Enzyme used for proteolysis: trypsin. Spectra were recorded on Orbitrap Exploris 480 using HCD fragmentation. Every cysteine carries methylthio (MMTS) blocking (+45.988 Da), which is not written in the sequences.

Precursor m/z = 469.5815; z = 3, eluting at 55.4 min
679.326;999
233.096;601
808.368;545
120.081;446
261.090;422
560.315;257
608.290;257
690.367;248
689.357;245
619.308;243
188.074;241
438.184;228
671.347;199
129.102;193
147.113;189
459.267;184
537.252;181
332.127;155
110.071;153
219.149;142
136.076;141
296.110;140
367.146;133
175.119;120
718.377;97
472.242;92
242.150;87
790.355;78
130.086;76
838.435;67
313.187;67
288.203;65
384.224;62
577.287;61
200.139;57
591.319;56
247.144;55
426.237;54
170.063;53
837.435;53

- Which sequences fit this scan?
  KLDDFVETGNIR
Match probability: 0.99

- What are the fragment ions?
  120.081,F immonium
175.119,y1
288.203,y2
459.267,y4
472.242,b4
560.315,y5
619.308,b5
671.347,y6-H2O
689.357,y6
718.377,b6

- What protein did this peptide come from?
  Lysosome membrane protein 2 (Scarb2, P27615), residues 391 to 402.

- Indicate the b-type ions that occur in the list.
  b4, b5 and b6.

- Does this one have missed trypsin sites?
  Yes; the enzyme missed 1, after K1.

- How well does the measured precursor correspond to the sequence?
  Theoretical m/z 469.5807; mass error +1.8 ppm.